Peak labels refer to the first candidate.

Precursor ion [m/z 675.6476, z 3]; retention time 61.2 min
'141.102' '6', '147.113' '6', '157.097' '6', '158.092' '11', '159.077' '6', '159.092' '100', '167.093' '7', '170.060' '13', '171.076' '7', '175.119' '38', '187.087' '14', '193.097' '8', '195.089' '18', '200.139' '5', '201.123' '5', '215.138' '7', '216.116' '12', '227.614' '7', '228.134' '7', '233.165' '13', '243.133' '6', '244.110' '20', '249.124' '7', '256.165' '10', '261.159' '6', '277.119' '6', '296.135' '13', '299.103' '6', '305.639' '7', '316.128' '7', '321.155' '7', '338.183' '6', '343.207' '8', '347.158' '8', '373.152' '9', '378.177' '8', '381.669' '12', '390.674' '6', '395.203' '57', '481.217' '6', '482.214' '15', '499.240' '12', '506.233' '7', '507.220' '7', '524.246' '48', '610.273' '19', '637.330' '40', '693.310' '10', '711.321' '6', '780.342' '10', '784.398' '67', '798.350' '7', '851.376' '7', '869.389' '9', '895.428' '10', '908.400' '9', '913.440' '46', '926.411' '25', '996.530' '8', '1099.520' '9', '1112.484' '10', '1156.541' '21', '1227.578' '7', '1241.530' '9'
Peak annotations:
W immonium 159.09
y6 784.40
y3 395.20
y4 524.25
y7 913.44
y5 637.33
y1 175.12
b9 926.41
y9 1156.54
internal GW 244.11
b5 610.27
b2 195.09
b4 482.21
internal FI-28 233.17
b3 296.14
y1-17 158.09
b6-18 693.31
y7-18 895.43
b7-18 780.34
b10 1112.48
b9-18 908.40
y8 1099.52
internal GWE 373.15
b11 1241.53
b8 869.39
y3-17 378.18
b6-18^2+ 347.16
a2 167.09
internal WE 316.13
y2-17 321.16
b7 798.35
y4-17 507.22
b5^2+ 305.64
b8-18 851.38
y10 1227.58
internal IE-28 215.14
internal EF-28 249.12
y4-18 506.23
b6 711.32
y2 338.18
internal GT 159.08
b7-18^2+ 390.67
internal FI 261.16
internal IE 243.13
internal EF 277.12
Sequences that fit:
1) HGTWQTSAGWEFIEGYR (0.99)
Modifications: none; Chemical formula: C93H125N25O27; Monoisotopic mass: 2023.9177 Da; Matched intensity: 83%; Cleavages seen: 15 of 16; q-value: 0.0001; Protein's organism: Escherichia coli; Observed mass: 2023.921 Da; Order not shown by the fragments: H1-G2

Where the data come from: organism=Escherichia coli. Protein cleavage by trypsin. MS/MS on Q Exactive, fragmentation by HCD.